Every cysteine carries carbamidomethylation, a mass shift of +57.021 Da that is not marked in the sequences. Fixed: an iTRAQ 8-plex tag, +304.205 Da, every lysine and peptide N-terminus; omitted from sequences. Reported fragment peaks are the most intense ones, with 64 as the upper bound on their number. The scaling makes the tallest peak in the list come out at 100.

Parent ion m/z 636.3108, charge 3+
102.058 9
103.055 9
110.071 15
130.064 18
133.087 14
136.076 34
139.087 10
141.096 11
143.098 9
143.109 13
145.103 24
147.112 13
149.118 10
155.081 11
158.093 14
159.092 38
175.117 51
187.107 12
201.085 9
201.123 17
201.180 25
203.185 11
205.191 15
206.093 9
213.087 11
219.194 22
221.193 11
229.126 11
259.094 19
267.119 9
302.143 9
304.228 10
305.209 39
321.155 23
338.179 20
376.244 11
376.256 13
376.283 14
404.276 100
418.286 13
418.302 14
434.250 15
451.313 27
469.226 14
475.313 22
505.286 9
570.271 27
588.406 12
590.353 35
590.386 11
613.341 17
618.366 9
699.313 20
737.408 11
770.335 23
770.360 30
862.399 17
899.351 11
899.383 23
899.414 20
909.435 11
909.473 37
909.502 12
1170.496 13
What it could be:
1. VWFGDVEAETMYR (prob. 99%)
PTMs: only the fixed ones
Molecular formula: C80[13C]7H127N20[15N]O25S
Theoretical neutral mass: 1905.9238 Da
Explained intensity: 47%
Bonds covered: 11 of 12
Order not fixed by the main ion series: G4-D5
Labelled peaks: 136.076 imm(Y), 158.093 y1-NH3, 159.092 imm(W), 175.117 y1, 201.085 EA internal, 305.209 cleaved tag, 321.155 y2-NH3, 338.179 y2, 376.283 a1, 404.276 b1, 469.226 y3, 570.271 y4, 590.353 b2, 699.313 y5, 737.408 b3, 770.360 y6, 899.383 y7, 909.473 b5, 1170.496 y10

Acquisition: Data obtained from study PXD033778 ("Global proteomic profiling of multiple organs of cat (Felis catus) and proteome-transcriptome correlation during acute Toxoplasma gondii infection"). organism=Felis catus. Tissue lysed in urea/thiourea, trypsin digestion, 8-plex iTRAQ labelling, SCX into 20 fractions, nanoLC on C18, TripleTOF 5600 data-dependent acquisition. Sample conditions: time: 7 days post-infection. The sample was digested using trypsin. Data were collected on TripleTOF 5600.